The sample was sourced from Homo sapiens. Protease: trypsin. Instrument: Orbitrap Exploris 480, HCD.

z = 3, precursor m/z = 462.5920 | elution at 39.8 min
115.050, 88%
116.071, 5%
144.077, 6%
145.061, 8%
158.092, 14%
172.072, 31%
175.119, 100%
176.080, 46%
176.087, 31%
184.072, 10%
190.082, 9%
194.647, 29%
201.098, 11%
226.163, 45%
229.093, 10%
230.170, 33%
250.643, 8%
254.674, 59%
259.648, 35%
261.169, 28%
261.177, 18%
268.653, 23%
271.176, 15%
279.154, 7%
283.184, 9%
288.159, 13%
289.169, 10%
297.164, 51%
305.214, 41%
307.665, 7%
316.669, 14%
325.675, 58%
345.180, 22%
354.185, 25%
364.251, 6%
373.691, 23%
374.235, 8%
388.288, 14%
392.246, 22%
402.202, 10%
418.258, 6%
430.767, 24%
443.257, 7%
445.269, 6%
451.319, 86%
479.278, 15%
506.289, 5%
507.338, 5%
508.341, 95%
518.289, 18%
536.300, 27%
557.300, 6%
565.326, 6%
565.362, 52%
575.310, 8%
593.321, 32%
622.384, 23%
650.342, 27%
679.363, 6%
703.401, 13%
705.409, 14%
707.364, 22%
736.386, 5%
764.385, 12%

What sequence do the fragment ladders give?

The precursor ion at m/z 462.5920 carries charge 3+, so its neutral mass is 1384.754 Da.

y series, C-terminal residue first, counted from water plus a proton (19.018):
y1 451.319: +432.301 = K(+304.21)
y2 508.341: +57.022 = G
y3 565.362: +57.021 = G
y4 622.384: +57.022 = G
From the last y ion to the intact peptide (MH+): 763.38 = an unresolved gap

Reading the b ions from the N-terminus, with a proton (1.007) as the start:
b1 392.246: +391.239 = S with the terminal +304.21
b2 479.278: +87.032 = S
b3 536.300: +57.022 = G
b4 593.321: +57.021 = G
b5 650.342: +57.021 = G
b6 707.364: +57.022 = G
b7 764.385: +57.021 = G

[+304.2071]-SSGGGGGGGGK[+304.2071], calculated mass 1384.756 Da, is the peptide that was matched.

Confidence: firm
Peaks accounted for: 172.072 (internal-GGG), 226.163 (y1²⁺), 229.093 (internal-GGGG), 254.674 (y2²⁺), 283.184 (y3²⁺), 305.214 (cleaved tag), 364.251 (a1), 392.246 (b1), 451.319 (y1), 479.278 (b2), 508.341 (y2), 518.289 (b3-H2O), 536.300 (b3), 565.326 (a4), 565.362 (y3), 575.310 (b4-H2O), 593.321 (b4), 622.384 (y4), 650.342 (b5), 707.364 (b6), 736.386 (a7), 764.385 (b7)